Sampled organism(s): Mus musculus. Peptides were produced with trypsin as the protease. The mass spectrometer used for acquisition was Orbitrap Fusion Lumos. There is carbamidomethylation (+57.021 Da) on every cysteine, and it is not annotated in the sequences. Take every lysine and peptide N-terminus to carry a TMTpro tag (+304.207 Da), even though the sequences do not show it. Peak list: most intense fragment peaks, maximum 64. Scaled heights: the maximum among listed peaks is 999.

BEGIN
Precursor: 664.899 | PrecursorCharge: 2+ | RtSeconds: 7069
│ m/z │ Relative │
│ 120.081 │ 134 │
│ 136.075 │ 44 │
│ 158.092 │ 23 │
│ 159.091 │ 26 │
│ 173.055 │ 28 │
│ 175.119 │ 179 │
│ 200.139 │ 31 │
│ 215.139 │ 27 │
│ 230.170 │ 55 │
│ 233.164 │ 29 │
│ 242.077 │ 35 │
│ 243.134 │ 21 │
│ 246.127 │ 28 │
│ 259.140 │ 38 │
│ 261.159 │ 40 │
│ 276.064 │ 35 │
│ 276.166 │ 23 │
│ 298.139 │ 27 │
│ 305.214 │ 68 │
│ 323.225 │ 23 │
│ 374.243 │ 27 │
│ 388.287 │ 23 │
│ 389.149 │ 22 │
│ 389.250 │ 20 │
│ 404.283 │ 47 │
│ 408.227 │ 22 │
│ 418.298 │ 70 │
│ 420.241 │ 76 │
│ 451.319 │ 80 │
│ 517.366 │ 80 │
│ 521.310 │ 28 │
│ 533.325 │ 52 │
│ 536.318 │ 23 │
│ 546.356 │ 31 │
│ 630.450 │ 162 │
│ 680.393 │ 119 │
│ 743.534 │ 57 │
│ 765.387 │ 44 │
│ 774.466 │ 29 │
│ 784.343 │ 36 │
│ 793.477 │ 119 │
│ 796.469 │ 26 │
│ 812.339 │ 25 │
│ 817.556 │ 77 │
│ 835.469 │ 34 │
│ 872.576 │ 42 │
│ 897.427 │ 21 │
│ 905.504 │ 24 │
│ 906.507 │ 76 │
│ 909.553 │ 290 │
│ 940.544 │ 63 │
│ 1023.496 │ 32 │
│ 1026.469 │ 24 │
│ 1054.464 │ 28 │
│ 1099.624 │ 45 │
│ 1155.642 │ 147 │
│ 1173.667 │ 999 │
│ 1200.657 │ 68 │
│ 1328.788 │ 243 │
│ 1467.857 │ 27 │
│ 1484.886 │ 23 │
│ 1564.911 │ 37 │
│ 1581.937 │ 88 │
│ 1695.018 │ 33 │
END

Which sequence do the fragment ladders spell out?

The precursor, m/z 664.899 with charge state 2+, has neutral mass 1327.783 Da.

Take water plus a proton (19.018) as the start and read the y series from the C-terminus:
y1 175.119: +156.101 = R
y2 276.166: +101.047 = T
y3 389.250: +113.084 = L/I
y4 536.318: +147.068 = F
y6 796.469: +260.151 = possibly F + L/I
y7 909.553: +113.084 = L/I
What is left from the last y ion to MH+: 419.24 = D with the terminal +304.21

Beginning at a proton (1.007), read the b ions from the N-terminus:
b1 420.241: +419.234 = D with the terminal +304.21
b2 533.325: +113.084 = L/I
b3 680.393: +147.068 = F
b4 793.477: +113.084 = L/I
b5 940.544: +147.067 = F
MH+ minus water minus the last b ion: 370.24 = a gap that this step does not resolve

So the match is DIFLFITR, and its mass works out to 1327.782 Da. Note that the steps do not separate L from I.

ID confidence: 99%
Fragment annotation: 120.081 -> immonium F | 158.092 -> y1-NH3 | 175.119 -> y1 | 259.140 -> y2-NH3 | 276.166 -> y2 | 305.214 -> cleaved tag | 374.243 -> internal-IFL | 389.250 -> y3 | 408.227 -> internal-FLF | 420.241 -> b1 | 521.310 -> internal-IFLF | 533.325 -> b2 | 536.318 -> y4 | 680.393 -> b3 | 793.477 -> b4 | 796.469 -> y6 | 909.553 -> y7 | 940.544 -> b5 | 1328.788 -> p